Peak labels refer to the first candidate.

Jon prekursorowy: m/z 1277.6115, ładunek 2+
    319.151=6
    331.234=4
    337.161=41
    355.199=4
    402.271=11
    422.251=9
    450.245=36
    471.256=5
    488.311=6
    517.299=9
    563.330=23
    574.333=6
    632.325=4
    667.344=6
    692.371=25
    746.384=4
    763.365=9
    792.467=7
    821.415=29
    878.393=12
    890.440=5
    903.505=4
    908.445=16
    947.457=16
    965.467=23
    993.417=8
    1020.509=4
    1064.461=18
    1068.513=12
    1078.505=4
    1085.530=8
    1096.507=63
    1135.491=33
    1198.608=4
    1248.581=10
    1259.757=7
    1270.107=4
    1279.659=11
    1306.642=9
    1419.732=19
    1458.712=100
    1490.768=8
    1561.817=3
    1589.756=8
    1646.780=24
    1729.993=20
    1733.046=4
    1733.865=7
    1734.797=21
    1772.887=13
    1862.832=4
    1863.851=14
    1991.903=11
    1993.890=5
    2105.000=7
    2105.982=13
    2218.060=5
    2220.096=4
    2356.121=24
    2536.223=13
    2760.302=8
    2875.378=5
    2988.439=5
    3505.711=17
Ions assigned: 319.151 is b3-H2O, 331.234 is y3, 337.161 is b3, 402.271 is y4, 422.251 is a4, 450.245 is b4, 517.299 is y5, 563.330 is b5, 632.325 is y6, 692.371 is b6, 763.365 is y7, 821.415 is b7, 878.393 is y8, 890.440 is b8-H2O, 908.445 is b8, 947.457 is b9-H2O, 965.467 is b9, 993.417 is y9, 1064.461 is y10, 1068.513 is a10, 1078.505 is b10-H2O, 1096.507 is b10, 1135.491 is y11, 1248.581 is y12, 1306.642 is b12, 1419.732 is b13, 1458.712 is y14, 1490.768 is b14, 1561.817 is b15, 1589.756 is y15, 1646.780 is y16, 1991.903 is y19, 2218.060 is y21
Peptide call: AQHILEESGMPLIAADDMDDAAIK
Probability: 0.99
Runners-up: n/a
Elemental formula: C108H176N28O39S2
Intensity explained: 70%
Cleavages seen: 18 of 23
Protein match: Succinate--CoA ligase [GDP-forming] subunit beta, mitochondrial (NEMVEDRAFT_v1g163681, A7RX31)
Protein positions: 405-428
Protein's organism: Nematostella vectensis
Stretches of unproven order: A1-H3, P11-L12, A22-K24

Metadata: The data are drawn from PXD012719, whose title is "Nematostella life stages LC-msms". Source species: Nematostella vectensis. Enzyme used for proteolysis: trypsin. What were the spectra measured on? Q Exactive. Where isotope peaks gave a fragment's charge, it was converted to its singly charged m/z.